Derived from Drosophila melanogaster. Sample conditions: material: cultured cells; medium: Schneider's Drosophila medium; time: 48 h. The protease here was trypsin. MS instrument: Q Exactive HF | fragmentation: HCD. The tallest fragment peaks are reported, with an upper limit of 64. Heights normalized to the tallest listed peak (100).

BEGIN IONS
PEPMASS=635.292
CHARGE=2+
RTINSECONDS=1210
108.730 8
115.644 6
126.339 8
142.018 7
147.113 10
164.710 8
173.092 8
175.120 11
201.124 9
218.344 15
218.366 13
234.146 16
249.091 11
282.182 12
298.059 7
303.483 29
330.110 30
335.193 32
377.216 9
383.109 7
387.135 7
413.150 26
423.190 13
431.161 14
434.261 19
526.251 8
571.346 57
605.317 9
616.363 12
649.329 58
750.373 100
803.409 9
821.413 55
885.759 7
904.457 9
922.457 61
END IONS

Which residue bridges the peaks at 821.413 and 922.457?
The separation is 101.044, consistent with threonine (T) at residue mass 101.048.

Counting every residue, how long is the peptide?
12 amino acid residues.

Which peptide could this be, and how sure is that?
EAM[Oxidation]TATGNTTTR
Match probability: 99%

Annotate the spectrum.
ion	m/z
y7	750.37
y9	922.46
y6	649.33
y8	821.41
b3-H2O	330.11
b4-H2O	431.16
y1	175.12
internal M[Oxidation]T	249.09
y3	377.22
y9-H2O	904.46
y8-H2O	803.41
a2	173.09
y10-H2O²⁺	526.25

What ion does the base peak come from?
The ion observed at m/z 750.373 is y7. It represents the last 7 residues (TGNTTTR), charge 1+.

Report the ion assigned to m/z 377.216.
Ion y3 is the peak at m/z 377.216: the last 3 residues (TTR), charge 1+.

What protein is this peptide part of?
Uncharacterized protein, isoform G (Dmel\CG12065, A0A6H2EDG9), residues 453 to 464.

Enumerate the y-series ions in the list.
y1, y3, y6, y7, y8 and y9.